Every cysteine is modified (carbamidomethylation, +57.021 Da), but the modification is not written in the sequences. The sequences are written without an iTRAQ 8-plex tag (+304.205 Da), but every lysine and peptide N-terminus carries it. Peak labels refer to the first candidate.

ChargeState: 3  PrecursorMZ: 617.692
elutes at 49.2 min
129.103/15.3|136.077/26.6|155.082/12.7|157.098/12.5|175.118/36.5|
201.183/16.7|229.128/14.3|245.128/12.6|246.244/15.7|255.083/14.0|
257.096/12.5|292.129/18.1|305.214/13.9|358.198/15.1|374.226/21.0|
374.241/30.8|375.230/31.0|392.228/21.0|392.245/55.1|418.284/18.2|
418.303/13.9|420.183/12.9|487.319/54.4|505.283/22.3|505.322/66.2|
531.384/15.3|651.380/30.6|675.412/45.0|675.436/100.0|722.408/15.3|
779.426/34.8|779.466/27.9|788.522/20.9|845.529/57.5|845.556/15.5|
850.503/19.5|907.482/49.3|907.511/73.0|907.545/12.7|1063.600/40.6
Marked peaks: 129.103 -> GV-CO internal; 136.077 -> immonium Y; 157.098 -> GV internal; 175.118 -> y1; 245.128 -> y2-NH3; 292.129 -> GAY internal; 375.230 -> y3; 392.245 -> b1; 487.319 -> b2-H2O; 505.322 -> b2; 651.380 -> y5; 675.436 -> b4; 722.408 -> y6; 779.426 -> y7; 788.522 -> b5; 845.529 -> b6; 907.511 -> y9; 1063.600 -> y11
Sequence: SIIGIGVGAGAYILSR
Reliability: high
Runners-up: n/a
PTMs: only the fixed ones
Elemental formula: C77[13C]7H143N22[15N]O23
Theoretical neutral mass: 1850.0932 Da
Matched intensity: 61%
Cleavages seen: 11 of 15
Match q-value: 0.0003
From protein: N-myc downstream-regulated gene 3 protein (NDRG3, A0ABI8ADY8)
Position in protein: 131-146
Protein's organism: Felis catus
Measured neutral mass: 1850.054 Da
Residues the ladder does not order: I3-G4, G8-A9, Y12-I13, L14-S15

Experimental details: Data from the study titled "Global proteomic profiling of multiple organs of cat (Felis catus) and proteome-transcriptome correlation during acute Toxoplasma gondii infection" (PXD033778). Organism(s): Felis catus. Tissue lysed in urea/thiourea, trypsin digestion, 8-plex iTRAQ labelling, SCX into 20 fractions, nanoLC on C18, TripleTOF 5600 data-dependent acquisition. Experimental condition: time: 7 days post-infection. Digestion protease: trypsin. For these measurements the instrument was TripleTOF 5600.